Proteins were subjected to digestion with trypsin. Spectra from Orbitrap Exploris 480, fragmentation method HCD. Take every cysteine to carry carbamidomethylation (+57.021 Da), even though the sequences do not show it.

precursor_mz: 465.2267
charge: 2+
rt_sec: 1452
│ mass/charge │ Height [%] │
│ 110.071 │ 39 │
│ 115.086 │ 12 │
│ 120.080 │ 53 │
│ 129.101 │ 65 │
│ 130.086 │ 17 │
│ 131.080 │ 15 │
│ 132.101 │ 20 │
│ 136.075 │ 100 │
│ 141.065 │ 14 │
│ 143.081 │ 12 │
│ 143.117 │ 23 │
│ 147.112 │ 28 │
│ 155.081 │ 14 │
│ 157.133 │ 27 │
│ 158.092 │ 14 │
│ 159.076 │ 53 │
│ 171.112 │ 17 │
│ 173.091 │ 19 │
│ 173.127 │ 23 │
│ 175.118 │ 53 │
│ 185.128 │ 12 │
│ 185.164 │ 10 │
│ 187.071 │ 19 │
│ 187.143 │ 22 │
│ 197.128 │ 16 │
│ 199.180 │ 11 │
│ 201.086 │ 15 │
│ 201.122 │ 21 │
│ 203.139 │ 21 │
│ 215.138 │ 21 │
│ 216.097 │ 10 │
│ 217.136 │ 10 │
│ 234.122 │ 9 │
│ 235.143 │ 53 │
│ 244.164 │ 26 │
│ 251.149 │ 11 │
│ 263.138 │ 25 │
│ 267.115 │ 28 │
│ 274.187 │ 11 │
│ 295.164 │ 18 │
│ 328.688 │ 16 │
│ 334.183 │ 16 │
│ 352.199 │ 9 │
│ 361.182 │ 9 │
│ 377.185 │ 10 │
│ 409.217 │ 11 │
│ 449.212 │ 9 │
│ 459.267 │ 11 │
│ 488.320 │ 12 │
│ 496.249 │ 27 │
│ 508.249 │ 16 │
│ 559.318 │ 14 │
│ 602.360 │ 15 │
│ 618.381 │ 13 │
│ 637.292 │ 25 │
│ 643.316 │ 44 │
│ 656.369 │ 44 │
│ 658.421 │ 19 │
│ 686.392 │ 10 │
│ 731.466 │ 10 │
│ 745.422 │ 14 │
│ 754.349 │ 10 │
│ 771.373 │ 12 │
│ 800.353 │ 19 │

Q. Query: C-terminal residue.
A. R, arginine.

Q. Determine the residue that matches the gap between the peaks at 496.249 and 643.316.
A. gap=147.067; residue=phenylalanine (F); residue mass=147.068

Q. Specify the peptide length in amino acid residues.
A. 8 residues long.

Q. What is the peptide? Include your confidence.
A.
1. ASQFSFSR - 0.98

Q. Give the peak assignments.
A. 175.118 -> y1; 409.217 -> y3; 496.249 -> y4; 643.316 -> y5; 771.373 -> y6; 159.076 -> b2; 158.092 -> y1-NH3; 754.349 -> y6-NH3; 377.185 -> y6-H2O++; 141.065 -> b2-H2O; 131.080 -> a2; 120.080 -> imm(F)

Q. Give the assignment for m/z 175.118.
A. That peak, m/z 175.118, is y1: the last residue (R), charge 1+.

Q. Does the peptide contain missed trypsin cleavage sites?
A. No site was missed.

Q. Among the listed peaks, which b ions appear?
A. b2.

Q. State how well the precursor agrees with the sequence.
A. The calculated m/z equals 465.2274; accordingly, the error equals -1.5 ppm.